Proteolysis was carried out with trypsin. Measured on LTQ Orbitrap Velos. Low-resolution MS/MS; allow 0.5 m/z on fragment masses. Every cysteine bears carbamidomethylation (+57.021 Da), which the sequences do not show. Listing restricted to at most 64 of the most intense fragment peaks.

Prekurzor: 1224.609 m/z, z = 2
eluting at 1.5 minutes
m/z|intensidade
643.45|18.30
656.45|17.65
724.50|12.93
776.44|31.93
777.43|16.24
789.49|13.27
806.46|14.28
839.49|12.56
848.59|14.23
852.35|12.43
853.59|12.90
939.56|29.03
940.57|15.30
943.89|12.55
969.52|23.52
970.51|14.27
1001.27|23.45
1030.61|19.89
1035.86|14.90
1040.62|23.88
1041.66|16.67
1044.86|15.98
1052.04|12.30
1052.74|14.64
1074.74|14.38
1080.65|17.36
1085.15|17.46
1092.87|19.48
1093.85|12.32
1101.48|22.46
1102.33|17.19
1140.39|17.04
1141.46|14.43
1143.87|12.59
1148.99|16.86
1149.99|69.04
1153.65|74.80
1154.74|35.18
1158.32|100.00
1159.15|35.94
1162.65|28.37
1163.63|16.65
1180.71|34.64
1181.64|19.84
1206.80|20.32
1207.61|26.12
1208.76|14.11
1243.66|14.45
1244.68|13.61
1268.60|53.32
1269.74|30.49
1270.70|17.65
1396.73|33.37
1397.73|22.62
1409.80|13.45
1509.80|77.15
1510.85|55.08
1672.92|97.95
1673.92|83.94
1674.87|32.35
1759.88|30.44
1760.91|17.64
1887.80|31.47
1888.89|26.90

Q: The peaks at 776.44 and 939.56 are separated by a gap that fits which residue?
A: The match is tyrosine (Y): gap 163.12, residue mass 163.06.

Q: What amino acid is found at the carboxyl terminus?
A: That is aspartate (D).

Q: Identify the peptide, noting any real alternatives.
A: STLKPEGQQALDQLYSQLSNLD
Posterior probability: 99%

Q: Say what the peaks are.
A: 656.45 = b6 | 776.44 = y7 | 777.43 = y7 isotope | 939.56 = y8 | 940.57 = y8 isotope | 969.52 = b9 | 970.51 = b9 isotope | 1040.62 = b10 | 1041.66 = b10 isotope | 1153.65 = b11 | 1154.74 = b11 isotope | 1158.32 = b21(2+) | 1162.65 = y10-H2O | 1180.71 = y10 | 1181.64 = y10 isotope | 1268.60 = b12 | 1269.74 = b12 isotope | 1396.73 = b13 | 1397.73 = b13 isotope | 1509.80 = b14 | 1510.85 = b14 isotope | 1672.92 = b15 | 1673.92 = b15 isotope | 1759.88 = b16 | 1760.91 = b16 isotope

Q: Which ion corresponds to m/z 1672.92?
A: That's b15 at m/z 1672.92, in other words the first 15 residues (STLKPEGQQALDQLY), charge 1+.

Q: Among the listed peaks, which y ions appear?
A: y7, y8 and y10.

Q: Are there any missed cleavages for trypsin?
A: Zero missed sites.

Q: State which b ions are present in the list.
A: b6, b9, b10, b11, b12, b13, b14, b15, b16 and b21.